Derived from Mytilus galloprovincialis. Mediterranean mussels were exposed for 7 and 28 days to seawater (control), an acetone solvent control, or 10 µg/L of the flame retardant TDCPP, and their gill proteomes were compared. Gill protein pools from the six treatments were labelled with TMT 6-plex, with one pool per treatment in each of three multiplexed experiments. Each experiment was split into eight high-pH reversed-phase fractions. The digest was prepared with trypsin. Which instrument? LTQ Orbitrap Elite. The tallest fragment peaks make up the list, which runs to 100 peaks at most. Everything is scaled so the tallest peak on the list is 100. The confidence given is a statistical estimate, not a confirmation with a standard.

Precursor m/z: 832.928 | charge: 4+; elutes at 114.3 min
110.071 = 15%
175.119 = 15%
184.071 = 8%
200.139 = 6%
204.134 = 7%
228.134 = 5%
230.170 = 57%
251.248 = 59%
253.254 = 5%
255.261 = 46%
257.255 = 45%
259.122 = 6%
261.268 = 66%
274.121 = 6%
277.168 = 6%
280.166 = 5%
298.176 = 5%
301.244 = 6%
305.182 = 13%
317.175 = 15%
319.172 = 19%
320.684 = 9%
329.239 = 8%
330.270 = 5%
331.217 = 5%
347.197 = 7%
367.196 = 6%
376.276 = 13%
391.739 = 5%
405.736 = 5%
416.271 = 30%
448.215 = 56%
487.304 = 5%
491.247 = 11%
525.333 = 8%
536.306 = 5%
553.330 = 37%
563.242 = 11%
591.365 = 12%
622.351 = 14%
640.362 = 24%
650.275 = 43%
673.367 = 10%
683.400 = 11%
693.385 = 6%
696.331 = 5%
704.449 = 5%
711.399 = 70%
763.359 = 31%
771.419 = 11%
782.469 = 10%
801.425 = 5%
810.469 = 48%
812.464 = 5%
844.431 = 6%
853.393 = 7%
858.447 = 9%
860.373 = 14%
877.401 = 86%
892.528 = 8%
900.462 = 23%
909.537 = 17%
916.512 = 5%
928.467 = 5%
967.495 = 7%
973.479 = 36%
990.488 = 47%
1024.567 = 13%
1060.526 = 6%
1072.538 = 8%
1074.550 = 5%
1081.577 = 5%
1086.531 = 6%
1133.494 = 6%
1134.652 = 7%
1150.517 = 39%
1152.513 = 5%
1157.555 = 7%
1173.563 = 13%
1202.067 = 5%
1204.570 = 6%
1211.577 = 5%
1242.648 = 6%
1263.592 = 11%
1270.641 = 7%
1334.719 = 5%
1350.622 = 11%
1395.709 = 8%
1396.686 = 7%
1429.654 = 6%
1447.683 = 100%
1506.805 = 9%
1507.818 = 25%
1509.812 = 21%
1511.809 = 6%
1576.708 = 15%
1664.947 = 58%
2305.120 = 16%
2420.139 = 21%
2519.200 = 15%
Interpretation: (tmt)-VSHSAVVN(deam)GQADK(tmt)EPSLC(cam)INLSDEGSR
Estimated confidence: 99%
Other candidates: n/a
PTMs: a TMT 6/10/11-plex tag on the N-terminus, deamidation on N8, a TMT 6/10/11-plex tag on K13 and carbamidomethylation on C18
Elemental formula: C133[13C]8H232N38[15N]2O50S
Share of listed intensity explained: 60%
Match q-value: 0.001
From protein: Microtubule-associated protein 1 (MGAL_10B001951, A0A8B6FCP0)
Position in protein: 330-356
Species: Mytilus galloprovincialis
Neutral mass: 3327.683 Da
Labelled peaks:
110.071  imm H
175.119  y1
200.139  int(IN-CO)
228.134  int(IN)
230.170  tag ion
274.121  int(LC(cam))
277.168  b3++
280.166  int(PSL-H2O)
298.176  int(PSL)
301.244  a1
319.172  y3
320.684  b4++
329.239  b1
347.197  b5-H2O++
405.736  b6++
416.271  b2
448.215  y4
487.304  int(K(tmt)E)
525.333  a3
553.330  b3
563.242  y5
622.351  b4-H2O
640.362  b4
650.275  y6
673.367  int(ADK(tmt)E)
683.400  a5
693.385  b5-H2O
711.399  b5
763.359  y7
782.469  a6
810.469  b6
860.373  y8-NH3
877.401  y8
909.537  b7
967.495  y15++
990.488  y9
1024.567  b8
1060.526  y17++
1081.577  b9
1133.494  y10-NH3
1150.517  y10
1202.067  y20-NH3++
1263.592  y11
1350.622  y12
1395.709  b12
1447.683  y13
2305.120  y19
2420.139  y20
2519.200  y21